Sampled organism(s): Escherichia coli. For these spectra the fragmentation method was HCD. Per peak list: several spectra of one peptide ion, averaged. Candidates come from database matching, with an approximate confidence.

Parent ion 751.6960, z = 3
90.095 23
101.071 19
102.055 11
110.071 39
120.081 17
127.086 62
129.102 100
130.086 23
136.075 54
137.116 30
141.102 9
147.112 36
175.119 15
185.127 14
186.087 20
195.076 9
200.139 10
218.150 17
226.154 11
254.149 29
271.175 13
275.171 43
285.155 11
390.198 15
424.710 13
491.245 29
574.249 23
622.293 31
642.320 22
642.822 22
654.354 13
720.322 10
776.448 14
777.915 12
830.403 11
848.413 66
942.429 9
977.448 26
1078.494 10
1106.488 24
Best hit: VK[Label:13C(6)15N(2)]AQGNM[Oxidation]PAYGYTPPYTDGAK
Est. probability: 90%
Chemical formula: C94[13C]6H149N23[15N]2O32S | Calculated monoisotopic mass: 2252.0663 Da | Bond coverage: 6 of 20 | Protein match: Periplasmic oligopeptide-binding protein OppA (oppA, P23843) | Organism: Escherichia coli | Residues whose order the peaks leave open: V1-T13, P14-Y16
Annotated peaks: 129.102 is y1-H2O, 848.413 is y8, 136.075 is Y immonium, 275.171 is y3, 147.112 is y1, 491.245 is y5, 574.249 is PPYTD internal, 130.086 is y1-NH3, 101.071 is Q immonium, 218.150 is y2, 390.198 is y4, 424.710 is y8(2+), 830.403 is y8-H2O, 200.139 is y2-H2O